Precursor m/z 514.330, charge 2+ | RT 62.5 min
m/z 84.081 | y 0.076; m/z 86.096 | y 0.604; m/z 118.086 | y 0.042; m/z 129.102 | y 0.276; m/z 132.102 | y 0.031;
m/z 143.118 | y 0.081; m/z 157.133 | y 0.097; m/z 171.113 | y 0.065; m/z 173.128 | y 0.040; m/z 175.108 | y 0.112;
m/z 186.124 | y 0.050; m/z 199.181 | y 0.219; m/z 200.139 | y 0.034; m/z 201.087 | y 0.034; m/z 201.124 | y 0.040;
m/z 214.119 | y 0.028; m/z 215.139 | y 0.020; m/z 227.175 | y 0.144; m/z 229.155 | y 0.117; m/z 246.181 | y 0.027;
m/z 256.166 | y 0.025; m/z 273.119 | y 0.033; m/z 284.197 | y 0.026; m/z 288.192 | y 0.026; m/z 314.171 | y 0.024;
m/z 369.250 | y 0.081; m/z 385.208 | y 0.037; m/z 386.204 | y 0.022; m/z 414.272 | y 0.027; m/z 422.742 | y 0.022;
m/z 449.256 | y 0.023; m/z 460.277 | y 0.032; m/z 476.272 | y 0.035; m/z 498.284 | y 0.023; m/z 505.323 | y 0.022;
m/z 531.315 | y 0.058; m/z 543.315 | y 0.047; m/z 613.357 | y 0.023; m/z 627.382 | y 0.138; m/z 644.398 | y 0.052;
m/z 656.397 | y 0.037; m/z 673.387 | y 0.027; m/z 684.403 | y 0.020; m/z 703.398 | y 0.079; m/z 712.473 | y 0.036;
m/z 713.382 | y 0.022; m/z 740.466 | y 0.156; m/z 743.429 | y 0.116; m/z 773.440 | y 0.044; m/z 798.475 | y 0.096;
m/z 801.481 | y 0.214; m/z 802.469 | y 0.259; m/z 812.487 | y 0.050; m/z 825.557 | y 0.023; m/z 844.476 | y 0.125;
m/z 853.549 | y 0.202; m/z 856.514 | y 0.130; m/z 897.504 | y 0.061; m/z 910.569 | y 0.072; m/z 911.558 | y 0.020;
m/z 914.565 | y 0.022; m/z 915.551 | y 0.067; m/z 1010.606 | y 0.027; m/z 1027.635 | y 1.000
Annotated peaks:
84.081 → K-NH3 immonium
86.096 → L/I immonium
118.086 → y1
175.108 → y2
199.181 → a2
227.175 → b2
273.119 → int. SGQ
288.192 → y3
386.204 → int. SGQL
505.323 → prec-H2O++
627.382 → b6
673.387 → y7
712.473 → a7
740.466 → b7
801.481 → y8
825.557 → a8
853.549 → b8
910.569 → b9
914.565 → y9
Interpretation: LIKSGQLLGV, probability 0.99
Calculated monoisotopic mass: 1026.6437 Da
Bonds covered: 7 of 9
Protein match: Transcriptional regulator Kaiso (ZBTB33, Q86T24)
Residues whose order the peaks leave open: S4-Q6
Probable second peptide in the scan: AVISLEGKPL/2 at m/z 513.81, with y1 132.102, b2 171.113, y2 229.155, b3 284.197, y4 414.272, y5 543.315, b6 613.357, y6 656.397, y7 743.429, b8 798.475, y8 856.514

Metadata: Organism of origin: Homo sapiens. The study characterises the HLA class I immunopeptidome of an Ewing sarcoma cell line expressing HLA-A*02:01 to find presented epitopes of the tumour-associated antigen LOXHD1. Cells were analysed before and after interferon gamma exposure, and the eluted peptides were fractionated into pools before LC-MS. The sample: run type: fraction series; strain: SK-N-MC expressing HLA-A*02:01; material: cells; health: Ewing sarcoma; treatment: untreated; extract: HLA class I peptides (bb7.2 immunoprecipitation); fraction: 2. The peptides under study were measured in the absence of a protease digestion step. Instrument: Orbitrap Fusion.